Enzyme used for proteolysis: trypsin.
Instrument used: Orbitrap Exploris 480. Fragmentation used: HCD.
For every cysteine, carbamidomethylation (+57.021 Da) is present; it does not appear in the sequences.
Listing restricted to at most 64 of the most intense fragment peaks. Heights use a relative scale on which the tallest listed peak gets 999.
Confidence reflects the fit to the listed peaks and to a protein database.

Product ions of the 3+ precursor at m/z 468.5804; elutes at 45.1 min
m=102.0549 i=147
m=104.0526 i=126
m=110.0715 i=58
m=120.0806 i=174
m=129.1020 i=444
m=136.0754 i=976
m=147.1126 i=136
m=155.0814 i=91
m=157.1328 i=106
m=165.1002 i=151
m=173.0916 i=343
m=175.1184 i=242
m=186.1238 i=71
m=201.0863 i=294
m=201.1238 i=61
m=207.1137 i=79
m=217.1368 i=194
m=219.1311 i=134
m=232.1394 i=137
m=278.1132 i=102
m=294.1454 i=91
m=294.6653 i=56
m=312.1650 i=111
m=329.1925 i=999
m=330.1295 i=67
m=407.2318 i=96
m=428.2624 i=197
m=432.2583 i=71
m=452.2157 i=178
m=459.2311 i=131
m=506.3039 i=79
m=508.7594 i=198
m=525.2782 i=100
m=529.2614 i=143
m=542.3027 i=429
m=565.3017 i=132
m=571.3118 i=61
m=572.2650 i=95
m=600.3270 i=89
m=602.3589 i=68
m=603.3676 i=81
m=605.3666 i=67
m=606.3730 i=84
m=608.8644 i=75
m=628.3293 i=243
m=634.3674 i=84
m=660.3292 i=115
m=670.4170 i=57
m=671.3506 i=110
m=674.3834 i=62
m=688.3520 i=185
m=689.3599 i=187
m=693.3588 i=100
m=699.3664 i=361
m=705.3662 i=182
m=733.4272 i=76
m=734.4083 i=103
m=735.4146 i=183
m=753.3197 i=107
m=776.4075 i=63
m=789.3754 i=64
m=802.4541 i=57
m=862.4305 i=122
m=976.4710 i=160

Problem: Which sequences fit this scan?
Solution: KVDEGVAYNVPGR
Confidence in the match: 99%
Runners-up: none close

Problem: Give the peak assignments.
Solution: y1 (175.1184), y2 (232.1394), y3 (329.1925), y3(2+) (165.1002), y4 (428.2624), y5 (542.3027), y6 (705.3662), y7 (776.4075), b5 (529.2614), b6 (628.3293), b7 (699.3664), b8 (862.4305), b9 (976.4710), y3-NH3 (312.1650), y5-NH3 (525.2782), PG internal (155.0814), YN internal (278.1132), imm. E (102.0549), imm. Y (136.0754)
Probably mixed in: AEEVVLM(ox)K/2 at m/z 467.75, with y1 (147.1126), b2 (201.0863), y2 (294.1454), b3 (330.1295), y3 (407.2318), y4 (506.3039), y5 (605.3666), y6 (734.4083)